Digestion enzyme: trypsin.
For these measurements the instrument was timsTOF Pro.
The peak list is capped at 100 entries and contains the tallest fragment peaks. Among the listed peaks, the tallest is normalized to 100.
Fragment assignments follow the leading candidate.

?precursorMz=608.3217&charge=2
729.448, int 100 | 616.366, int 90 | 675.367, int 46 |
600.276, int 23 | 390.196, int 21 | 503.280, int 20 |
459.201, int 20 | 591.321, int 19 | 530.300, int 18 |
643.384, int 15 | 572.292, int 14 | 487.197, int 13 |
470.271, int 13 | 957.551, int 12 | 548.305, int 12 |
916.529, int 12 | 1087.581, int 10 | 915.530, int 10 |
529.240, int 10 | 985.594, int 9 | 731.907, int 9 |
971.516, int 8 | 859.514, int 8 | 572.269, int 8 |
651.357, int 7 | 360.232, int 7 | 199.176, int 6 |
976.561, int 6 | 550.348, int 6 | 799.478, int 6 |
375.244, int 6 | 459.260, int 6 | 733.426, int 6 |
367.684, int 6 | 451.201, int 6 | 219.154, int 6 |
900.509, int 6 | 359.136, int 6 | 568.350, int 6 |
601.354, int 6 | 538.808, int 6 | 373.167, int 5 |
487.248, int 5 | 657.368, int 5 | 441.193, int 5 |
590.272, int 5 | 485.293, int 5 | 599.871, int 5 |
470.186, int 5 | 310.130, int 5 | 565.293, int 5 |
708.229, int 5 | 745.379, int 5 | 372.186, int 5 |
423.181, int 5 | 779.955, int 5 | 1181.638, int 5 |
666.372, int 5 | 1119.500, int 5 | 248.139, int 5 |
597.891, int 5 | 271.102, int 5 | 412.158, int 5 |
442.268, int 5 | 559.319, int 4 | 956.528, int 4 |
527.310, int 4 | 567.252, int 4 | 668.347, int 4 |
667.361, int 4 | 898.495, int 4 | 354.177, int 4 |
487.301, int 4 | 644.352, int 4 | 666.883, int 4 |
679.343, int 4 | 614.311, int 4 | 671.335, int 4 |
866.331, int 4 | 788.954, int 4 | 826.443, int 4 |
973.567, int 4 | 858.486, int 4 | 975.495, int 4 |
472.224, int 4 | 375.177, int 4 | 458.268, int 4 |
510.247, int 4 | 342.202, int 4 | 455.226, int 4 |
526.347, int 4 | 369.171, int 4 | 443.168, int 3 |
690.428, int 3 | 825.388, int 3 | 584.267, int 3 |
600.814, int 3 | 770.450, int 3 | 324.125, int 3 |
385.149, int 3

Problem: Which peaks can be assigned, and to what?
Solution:
- 359.136: int DGW
- 372.186: y3-H2O+
- 373.167: y3-NH3+
- 390.196: y3+
- 458.268: y7++
- 459.201: a5+
- 487.197: b5+
- 503.280: y4+
- 600.276: b6+
- 616.366: y5+
- 729.448: y6+
- 826.443: b8+
- 898.495: y7-NH3+
- 915.530: y7+
- 916.529: y7+ M+1
- 1087.581: y9+

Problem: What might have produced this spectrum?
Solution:
- GADGWILINEK (prob. 0.99)
Another precursor seems to contribute: VFLIPASHGTGVIAGGAVR (3+), giving y6+ 530.300, y7+ 643.384, y9+ 799.478, y11+ 957.551, y13+ 1181.638